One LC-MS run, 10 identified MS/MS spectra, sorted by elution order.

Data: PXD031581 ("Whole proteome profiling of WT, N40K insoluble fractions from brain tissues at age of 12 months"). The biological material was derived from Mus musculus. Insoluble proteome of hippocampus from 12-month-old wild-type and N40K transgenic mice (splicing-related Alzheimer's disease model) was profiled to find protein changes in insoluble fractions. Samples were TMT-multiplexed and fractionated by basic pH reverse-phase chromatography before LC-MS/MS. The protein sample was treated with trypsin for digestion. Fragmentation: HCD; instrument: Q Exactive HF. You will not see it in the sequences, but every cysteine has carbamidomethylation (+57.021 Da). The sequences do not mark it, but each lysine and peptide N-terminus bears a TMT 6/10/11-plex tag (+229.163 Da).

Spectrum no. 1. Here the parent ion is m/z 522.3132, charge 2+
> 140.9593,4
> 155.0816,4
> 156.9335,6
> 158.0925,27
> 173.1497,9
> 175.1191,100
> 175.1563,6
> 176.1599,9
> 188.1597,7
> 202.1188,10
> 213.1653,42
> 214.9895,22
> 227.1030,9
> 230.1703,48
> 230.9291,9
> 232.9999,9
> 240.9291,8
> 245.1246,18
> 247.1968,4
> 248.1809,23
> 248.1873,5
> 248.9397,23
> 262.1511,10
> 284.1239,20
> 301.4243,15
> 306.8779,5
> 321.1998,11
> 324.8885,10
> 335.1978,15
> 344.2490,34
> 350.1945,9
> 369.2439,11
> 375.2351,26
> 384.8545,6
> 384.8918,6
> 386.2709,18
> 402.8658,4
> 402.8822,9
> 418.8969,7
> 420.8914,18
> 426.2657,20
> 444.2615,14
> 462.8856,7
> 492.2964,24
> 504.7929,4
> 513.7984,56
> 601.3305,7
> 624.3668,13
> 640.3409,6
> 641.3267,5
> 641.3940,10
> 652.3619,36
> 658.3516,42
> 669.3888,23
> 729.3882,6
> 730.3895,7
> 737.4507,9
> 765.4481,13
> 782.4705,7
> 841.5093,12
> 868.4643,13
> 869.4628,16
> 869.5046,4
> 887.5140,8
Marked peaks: 175.1191 is y1 +R; 262.1511 is y2 +S; 375.2351 is y3 +L; 601.3305 is y5 +PE; 658.3516 is y6 +G; 386.2709 is b1 +R; 669.3888 is b4 +GPE; 335.1978 is b4 2+; 782.4705 is b5 +L; 869.5046 is b6 +S; 158.0925 is y1-NH3; 245.1246 is y2-NH3; 640.3409 is y6-H2O; 641.3267 is y6-NH3; 426.2657 is b2-NH3; 652.3619 is b4-NH3; 765.4481 is b5-NH3; 641.3940 is a4; 841.5093 is a6; 513.7984 is prec-NH3 2+; 155.0816 is int. GP; 227.1030 is int. PE; 284.1239 is int. GPE; 230.1703 is tag ion
Candidate: RGPELSR (99%)
Formula: C41[13C]4H79N14[15N]O13 | Calculated monoisotopic mass: 1042.6086 Da | Backbone bonds with an ion: 5 of 6 | Order not shown by the fragments: P3-E4

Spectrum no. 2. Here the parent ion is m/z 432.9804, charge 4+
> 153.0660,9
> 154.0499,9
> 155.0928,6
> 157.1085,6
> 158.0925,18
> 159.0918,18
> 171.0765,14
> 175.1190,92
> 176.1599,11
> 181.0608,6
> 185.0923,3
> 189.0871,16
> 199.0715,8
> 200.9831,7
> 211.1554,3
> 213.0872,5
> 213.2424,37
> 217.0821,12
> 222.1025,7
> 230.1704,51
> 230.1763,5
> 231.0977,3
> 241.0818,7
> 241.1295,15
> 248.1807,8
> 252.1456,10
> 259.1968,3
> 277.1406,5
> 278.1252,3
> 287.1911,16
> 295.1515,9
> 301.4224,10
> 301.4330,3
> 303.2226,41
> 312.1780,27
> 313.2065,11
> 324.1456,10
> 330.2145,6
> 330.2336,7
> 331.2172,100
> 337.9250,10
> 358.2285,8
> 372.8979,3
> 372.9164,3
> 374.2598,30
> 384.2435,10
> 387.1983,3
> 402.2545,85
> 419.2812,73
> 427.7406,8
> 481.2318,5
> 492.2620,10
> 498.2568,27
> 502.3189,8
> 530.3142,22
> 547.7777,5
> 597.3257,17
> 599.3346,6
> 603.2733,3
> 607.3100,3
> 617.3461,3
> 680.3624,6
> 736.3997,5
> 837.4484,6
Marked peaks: 175.1190 is y1 +R; 312.1780 is y2 +H; 498.2568 is y3 +W; 597.3257 is y4 +V; 427.7406 is y6 2+ +TR; 492.2620 is y7 2+ +E; 331.2172 is b1 +T; 402.2545 is b2 +A; 530.3142 is b3 +Q; 617.3461 is b4 +S; 157.1085 is y1-H2O; 158.0925 is y1-NH3; 295.1515 is y2-NH3; 481.2318 is y3-NH3; 736.3997 is y5-NH3; 837.4484 is y6-NH3; 547.7777 is y8-H2O 2+; 384.2435 is b2-H2O; 599.3346 is b4-H2O; 303.2226 is a1; 374.2598 is a2; 502.3189 is a3; 189.0871 is int. SE-CO; 199.0715 is int. SE-H2O; 213.0872 is int. ET-H2O; 217.0821 is int. SE; 231.0977 is int. ET; 324.1456 is int. WH; 387.1983 is int. ETR; 159.0918 is immonium W; 230.1704 is tag ion
Candidate: TAQSEETRVWHR (99%)
Formula: C71[13C]4H118N23[15N]O23 | Calculated monoisotopic mass: 1727.8906 Da | Backbone bonds with an ion: 10 of 11 | Order not shown by the fragments: T7-R8

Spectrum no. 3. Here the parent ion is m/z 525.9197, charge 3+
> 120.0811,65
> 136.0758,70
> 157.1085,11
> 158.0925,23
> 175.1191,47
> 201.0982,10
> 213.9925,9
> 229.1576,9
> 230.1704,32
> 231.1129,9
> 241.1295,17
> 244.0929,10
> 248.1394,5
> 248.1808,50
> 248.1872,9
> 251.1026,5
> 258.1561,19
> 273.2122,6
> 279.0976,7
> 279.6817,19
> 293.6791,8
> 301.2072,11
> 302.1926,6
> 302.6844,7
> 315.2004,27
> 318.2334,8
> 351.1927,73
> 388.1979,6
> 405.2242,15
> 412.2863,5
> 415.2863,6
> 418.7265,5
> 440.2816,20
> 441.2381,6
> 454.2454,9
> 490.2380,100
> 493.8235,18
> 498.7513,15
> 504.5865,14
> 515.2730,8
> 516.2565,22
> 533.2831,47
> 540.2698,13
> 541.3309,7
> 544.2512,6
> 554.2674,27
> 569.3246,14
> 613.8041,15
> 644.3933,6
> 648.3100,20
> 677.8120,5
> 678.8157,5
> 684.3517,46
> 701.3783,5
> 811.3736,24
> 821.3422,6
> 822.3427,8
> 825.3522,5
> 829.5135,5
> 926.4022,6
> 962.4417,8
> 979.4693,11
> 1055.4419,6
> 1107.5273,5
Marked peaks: 175.1191 is y1 +R; 301.2072 is b1 +A; 229.1576 is b2 2+ +R; 293.6791 is b3 2+ +E; 701.3783 is b4 +D; 351.1927 is b4 2+; 979.4693 is b6 +YD; 490.2380 is b6 2+; 1107.5273 is b7 +Q; 554.2674 is b7 2+; 157.1085 is y1-H2O; 158.0925 is y1-NH3; 258.1561 is y2-CH4SO; 405.2242 is y3-CH4SO; 533.2831 is y4-CH4SO; 648.3100 is y5-CH4SO; 811.3736 is y6-CH4SO; 926.4022 is y7-CH4SO; 1055.4419 is y8-CH4SO; 440.2816 is b2-NH3; 569.3246 is b3-NH3; 684.3517 is b4-NH3; 962.4417 is b6-NH3; 273.2122 is a1; 504.5865 is prec-CH4SO 3+; 244.0929 is int. DQ; 251.1026 is int. DY-CO; 279.0976 is int. DY; 120.0811 is immonium F; 136.0758 is immonium Y; 230.1704 is tag ion
Candidate: AREDYDQFM[Oxidation]R (99%)
Formula: C64[13C]4H103N18[15N]O22S | Calculated monoisotopic mass: 1574.7350 Da | Backbone bonds with an ion: 7 of 9 | Order not shown by the fragments: Y5-D6, F8-M9

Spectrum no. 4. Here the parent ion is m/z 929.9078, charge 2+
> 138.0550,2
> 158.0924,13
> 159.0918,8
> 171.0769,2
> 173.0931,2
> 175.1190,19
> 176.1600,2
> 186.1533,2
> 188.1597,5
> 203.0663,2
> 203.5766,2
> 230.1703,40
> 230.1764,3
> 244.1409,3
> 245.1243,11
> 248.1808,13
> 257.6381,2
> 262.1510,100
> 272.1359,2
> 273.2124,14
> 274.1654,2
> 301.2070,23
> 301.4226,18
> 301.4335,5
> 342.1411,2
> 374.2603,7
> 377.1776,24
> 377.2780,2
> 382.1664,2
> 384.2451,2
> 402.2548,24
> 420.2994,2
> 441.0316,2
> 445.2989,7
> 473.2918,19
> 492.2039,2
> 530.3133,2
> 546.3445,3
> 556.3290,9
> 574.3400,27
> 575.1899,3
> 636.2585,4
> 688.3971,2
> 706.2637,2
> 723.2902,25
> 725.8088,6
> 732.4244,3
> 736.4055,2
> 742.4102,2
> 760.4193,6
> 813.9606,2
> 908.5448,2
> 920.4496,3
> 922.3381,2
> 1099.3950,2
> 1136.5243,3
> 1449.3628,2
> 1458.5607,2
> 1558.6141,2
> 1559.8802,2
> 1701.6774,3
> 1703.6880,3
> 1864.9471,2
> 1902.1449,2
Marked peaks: 175.1190 is y1 +R; 262.1510 is y2 +S; 377.1776 is y3 +D; 492.2039 is y4 +D; 636.2585 is y6 +GS; 723.2902 is y7 +S; 1099.3950 is y10 +CTD; 1558.6141 is y14; 301.2070 is b1 +A; 402.2548 is b2 +T; 473.2918 is b3 +A; 574.3400 is b4 +T; 760.4193 is b5 +W; 920.4496 is b6 +C; 1136.5243 is b8 +TD; 158.0924 is y1-NH3; 244.1409 is y2-H2O; 245.1243 is y2-NH3; 706.2637 is y7-NH3; 922.3381 is y9-NH3; 384.2451 is b2-H2O; 556.3290 is b4-H2O; 742.4102 is b5-H2O; 273.2124 is a1; 374.2603 is a2; 445.2989 is a3; 546.3445 is a4; 732.4244 is a5; 173.0931 is int. TA; 203.0663 is int. DS; 159.0918 is immonium W; 230.1703 is tag ion
Candidate: ATATWCTDSGSDDSR (99%)
Formula: C71[13C]4H116N21[15N]O31S | Calculated monoisotopic mass: 1857.8002 Da | Backbone bonds with an ion: 12 of 14 | Order not shown by the fragments: T7-D8, G10-S11

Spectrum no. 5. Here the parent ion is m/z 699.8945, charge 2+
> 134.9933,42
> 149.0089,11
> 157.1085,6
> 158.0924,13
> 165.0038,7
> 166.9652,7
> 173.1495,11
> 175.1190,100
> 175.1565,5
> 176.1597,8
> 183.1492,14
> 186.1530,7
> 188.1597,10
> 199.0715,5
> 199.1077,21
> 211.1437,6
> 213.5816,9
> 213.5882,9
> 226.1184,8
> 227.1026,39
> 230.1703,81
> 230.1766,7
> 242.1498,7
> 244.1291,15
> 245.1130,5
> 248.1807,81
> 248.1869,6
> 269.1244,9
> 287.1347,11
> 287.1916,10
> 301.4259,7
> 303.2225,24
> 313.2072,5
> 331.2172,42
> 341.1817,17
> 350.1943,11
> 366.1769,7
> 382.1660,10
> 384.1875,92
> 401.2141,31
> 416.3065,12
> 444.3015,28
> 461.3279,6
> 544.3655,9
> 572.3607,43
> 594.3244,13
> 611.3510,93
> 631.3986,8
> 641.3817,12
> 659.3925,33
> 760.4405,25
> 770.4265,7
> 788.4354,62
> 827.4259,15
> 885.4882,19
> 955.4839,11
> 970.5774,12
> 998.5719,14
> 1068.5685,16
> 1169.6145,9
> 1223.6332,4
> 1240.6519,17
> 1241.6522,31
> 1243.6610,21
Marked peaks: 175.1190 is y1 +R; 401.2141 is y3 +PE; 611.3510 is y5 +PL; 827.4259 is y7 +SE; 955.4839 is y8 +Q; 1068.5685 is y9 +L; 331.2172 is b1 +T; 444.3015 is b2 +L; 572.3607 is b3 +Q; 659.3925 is b4 +S; 788.4354 is b5 +E; 885.4882 is b6 +P; 998.5719 is b7 +L; 157.1085 is y1-H2O; 158.0924 is y1-NH3; 287.1347 is y2-NH3; 384.1875 is y3-NH3; 594.3244 is y5-NH3; 641.3817 is b4-H2O; 770.4265 is b5-H2O; 303.2225 is a1; 416.3065 is a2; 544.3655 is a3; 631.3986 is a4; 760.4405 is a5; 970.5774 is a7; 183.1492 is int. PL-CO; 199.1077 is int. EP-CO; 211.1437 is int. PL; 227.1026 is int. EP; 242.1498 is int. LQ; 230.1703 is tag ion
Candidate: TLQSEPLPER (99%)
Formula: C58[13C]4H104N15[15N]O20 | Calculated monoisotopic mass: 1397.7717 Da | Backbone bonds with an ion: 8 of 9 | Order not shown by the fragments: P8-E9

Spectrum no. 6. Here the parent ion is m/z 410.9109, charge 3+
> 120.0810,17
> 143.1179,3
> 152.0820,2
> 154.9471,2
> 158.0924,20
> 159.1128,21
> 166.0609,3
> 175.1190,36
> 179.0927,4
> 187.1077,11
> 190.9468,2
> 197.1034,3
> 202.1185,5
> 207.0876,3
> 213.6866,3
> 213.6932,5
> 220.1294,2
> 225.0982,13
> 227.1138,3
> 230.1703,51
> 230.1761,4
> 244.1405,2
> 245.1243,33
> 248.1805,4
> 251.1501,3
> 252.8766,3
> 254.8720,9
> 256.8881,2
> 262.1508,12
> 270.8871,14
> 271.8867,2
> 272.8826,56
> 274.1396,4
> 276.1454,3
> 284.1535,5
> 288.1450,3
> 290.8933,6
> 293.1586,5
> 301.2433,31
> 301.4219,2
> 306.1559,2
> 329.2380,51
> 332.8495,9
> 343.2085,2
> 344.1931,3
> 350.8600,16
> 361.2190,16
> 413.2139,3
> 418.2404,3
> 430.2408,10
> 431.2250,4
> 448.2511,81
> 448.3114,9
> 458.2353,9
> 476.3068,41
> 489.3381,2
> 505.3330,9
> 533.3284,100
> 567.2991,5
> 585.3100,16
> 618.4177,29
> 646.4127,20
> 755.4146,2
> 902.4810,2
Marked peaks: 175.1190 is y1 +R; 262.1508 is y2 +S; 361.2190 is y3 +V; 448.2511 is y4 +S; 585.3100 is y5 +H; 293.1586 is y5 2+; 755.4146 is y7 +GL; 902.4810 is y8 +F; 329.2380 is b1 +V; 476.3068 is b2 +F; 533.3284 is b3 +G; 646.4127 is b4 +L; 158.0924 is y1-NH3; 244.1405 is y2-H2O; 245.1243 is y2-NH3; 343.2085 is y3-H2O; 344.1931 is y3-NH3; 430.2408 is y4-H2O; 431.2250 is y4-NH3; 567.2991 is y5-H2O; 284.1535 is y5-H2O 2+; 301.2433 is a1; 448.3114 is a2; 505.3330 is a3; 618.4177 is a4; 159.1128 is int. SV-CO; 187.1077 is int. SV; 197.1034 is int. HS-CO; 207.0876 is int. HS-H2O; 225.0982 is int. HS; 251.1501 is int. LH; 274.1396 is int. SVS; 120.0810 is immonium F; 230.1703 is tag ion
Candidate: VFGLHSVSR (99%)
Formula: C53[13C]4H92N15[15N]O14 | Calculated monoisotopic mass: 1229.7083 Da | Backbone bonds with an ion: 8 of 8 | Order not shown by the fragments: none

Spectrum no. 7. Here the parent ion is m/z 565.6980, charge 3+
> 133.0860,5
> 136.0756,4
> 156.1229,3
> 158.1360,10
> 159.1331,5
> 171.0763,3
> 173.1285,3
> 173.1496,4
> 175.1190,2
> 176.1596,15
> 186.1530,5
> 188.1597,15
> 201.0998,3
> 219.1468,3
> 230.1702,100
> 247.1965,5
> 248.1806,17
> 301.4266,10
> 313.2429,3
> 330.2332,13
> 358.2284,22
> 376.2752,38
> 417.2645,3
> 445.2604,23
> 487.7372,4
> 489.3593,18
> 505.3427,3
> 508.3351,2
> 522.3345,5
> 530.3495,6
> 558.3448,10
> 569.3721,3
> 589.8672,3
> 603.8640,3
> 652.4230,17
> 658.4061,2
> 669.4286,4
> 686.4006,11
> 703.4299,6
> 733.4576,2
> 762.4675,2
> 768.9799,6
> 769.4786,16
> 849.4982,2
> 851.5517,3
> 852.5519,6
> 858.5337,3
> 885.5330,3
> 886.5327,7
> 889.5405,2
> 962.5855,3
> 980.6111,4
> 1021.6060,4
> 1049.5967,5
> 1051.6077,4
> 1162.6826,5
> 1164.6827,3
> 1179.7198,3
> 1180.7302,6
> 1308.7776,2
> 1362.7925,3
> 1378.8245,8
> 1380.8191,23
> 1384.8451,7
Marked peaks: 376.2752 is y1 +K; 489.3593 is y2 +I; 652.4230 is y3 +Y; 505.3427 is y4 2+ +K; 569.3721 is y5 2+ +Q; 669.4286 is y7 2+ +SI; 358.2284 is b1 +Q; 445.2604 is b2 +S; 558.3448 is b3 +I; 686.4006 is b4 +Q; 522.3345 is b5 2+ +K; 603.8640 is b6 2+ +Y; 330.2332 is a1; 417.2645 is a2; 530.3495 is a3; 658.4061 is a4; 762.4675 is int. IQKY; 136.0756 is immonium Y; 230.1702 is tag ion
Candidate: QSIQKYIK (99%)
Formula: C70[13C]12H138N15[15N]3O19 | Calculated monoisotopic mass: 1694.0699 Da | Backbone bonds with an ion: 7 of 7 | Order not shown by the fragments: none

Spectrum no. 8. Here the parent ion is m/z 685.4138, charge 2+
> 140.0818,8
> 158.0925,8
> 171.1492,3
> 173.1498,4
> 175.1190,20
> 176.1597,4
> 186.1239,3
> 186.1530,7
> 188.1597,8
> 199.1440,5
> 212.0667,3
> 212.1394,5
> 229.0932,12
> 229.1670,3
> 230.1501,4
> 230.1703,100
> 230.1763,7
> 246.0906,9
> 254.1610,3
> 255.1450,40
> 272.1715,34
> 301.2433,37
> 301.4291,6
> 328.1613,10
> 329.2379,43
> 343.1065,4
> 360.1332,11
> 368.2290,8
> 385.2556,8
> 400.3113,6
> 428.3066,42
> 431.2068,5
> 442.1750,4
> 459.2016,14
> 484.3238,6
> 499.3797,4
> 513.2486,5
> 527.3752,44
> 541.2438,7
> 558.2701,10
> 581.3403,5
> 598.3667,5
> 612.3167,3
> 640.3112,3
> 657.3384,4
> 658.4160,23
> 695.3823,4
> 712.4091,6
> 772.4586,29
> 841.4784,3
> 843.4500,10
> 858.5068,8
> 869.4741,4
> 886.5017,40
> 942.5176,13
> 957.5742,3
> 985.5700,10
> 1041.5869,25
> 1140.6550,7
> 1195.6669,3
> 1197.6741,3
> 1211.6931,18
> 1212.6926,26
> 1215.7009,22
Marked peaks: 175.1190 is y1 +R; 272.1715 is y2 +P; 385.2556 is y3 +L; 484.3238 is y4 +V; 598.3667 is y5 +N; 712.4091 is y6 +N; 843.4500 is y7 +M; 942.5176 is y8 +V; 1041.5869 is y9 +V; 329.2379 is b1 +V; 428.3066 is b2 +V; 527.3752 is b3 +V; 658.4160 is b4 +M; 772.4586 is b5 +N; 886.5017 is b6 +N; 985.5700 is b7 +V; 158.0925 is y1-NH3; 254.1610 is y2-H2O; 255.1450 is y2-NH3; 368.2290 is y3-NH3; 581.3403 is y5-NH3; 695.3823 is y6-NH3; 869.4741 is b6-NH3; 301.2433 is a1; 400.3113 is a2; 499.3797 is a3; 858.5068 is a6; 957.5742 is a7; 171.1492 is int. VV-CO; 199.1440 is int. VV; 229.0932 is int. NN; 246.0906 is int. MN; 328.1613 is int. NNV; 360.1332 is int. MNN; 459.2016 is int. VMNN; 230.1703 is tag ion
Candidate: VVVMNNVLPR (99%)
Formula: C58[13C]4H109N16[15N]O15S | Calculated monoisotopic mass: 1368.8114 Da | Backbone bonds with an ion: 9 of 9 | Order not shown by the fragments: none

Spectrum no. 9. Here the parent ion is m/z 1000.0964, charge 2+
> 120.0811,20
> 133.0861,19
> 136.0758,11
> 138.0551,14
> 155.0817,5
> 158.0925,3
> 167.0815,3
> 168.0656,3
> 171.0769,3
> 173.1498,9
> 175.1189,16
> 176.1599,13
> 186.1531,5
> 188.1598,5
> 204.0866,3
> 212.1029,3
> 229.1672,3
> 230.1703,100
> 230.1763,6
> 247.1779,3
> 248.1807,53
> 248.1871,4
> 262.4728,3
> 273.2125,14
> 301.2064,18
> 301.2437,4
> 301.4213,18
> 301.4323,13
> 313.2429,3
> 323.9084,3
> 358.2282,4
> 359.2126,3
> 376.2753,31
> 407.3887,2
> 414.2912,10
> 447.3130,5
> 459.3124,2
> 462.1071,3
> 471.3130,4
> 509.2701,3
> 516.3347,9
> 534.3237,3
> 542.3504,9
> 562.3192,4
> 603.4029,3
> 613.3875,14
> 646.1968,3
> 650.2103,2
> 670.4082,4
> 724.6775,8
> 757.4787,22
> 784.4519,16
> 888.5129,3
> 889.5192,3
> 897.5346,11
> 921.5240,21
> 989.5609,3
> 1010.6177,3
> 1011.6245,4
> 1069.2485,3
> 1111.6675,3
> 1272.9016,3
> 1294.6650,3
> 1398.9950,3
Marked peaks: 376.2753 is y1 +K; 447.3130 is y2 +A; 603.4029 is y4 +GV; 757.4787 is y6 +PG; 888.5129 is y7 +M; 989.5609 is y8 +T; 301.2064 is b1 +A; 414.2912 is b2 +I; 471.3130 is b3 +G; 542.3504 is b4 +A; 670.4082 is b5 +Q; 784.4519 is b6 +N; 897.5346 is b7 +L; 1010.6177 is b8 +L; 1111.6675 is b9 +T; 273.2125 is a1; 212.1029 is int. PGG; 230.1703 is tag ion; 889.5192 is y7 M+1
Candidate: AIGAQNLLTMPGGVAK (99%)
Formula: C83[13C]8H157N21[15N]2O24S | Calculated monoisotopic mass: 1998.1702 Da | Backbone bonds with an ion: 13 of 15 | Order not shown by the fragments: P11-G12, G13-V14

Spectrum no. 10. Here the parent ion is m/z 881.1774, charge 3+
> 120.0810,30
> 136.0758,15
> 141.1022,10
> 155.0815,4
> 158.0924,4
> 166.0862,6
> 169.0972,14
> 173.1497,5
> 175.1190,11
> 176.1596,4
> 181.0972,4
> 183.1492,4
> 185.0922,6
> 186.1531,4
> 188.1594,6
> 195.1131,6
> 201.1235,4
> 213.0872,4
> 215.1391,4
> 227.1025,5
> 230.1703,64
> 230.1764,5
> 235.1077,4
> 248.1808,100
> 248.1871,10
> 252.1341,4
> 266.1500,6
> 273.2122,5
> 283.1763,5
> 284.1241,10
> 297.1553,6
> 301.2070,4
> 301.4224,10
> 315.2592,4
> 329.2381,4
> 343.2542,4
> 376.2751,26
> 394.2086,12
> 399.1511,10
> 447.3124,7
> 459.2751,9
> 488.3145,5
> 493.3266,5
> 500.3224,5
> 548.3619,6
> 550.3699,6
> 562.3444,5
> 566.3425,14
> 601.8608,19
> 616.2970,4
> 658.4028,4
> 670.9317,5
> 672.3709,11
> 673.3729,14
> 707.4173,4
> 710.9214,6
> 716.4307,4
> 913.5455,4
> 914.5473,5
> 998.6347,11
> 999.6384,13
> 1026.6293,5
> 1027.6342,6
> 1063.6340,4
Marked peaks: 376.2751 is y1 +K; 447.3124 is y2 +A; 548.3619 is y3 +T; 493.3266 is b5 2+; 670.9317 is b8 2+ +LLE; 136.0758 is immonium Y; 230.1703 is tag ion
Candidate: SKPLTLLEYNLTM[Oxidation]DTAK (90%)
Formula: C110[13C]12H204N23[15N]3O35S | Calculated monoisotopic mass: 2640.5017 Da | Backbone bonds with an ion: 5 of 16 | Order not shown by the fragments: S1-T5, L6-E8, Y9-D14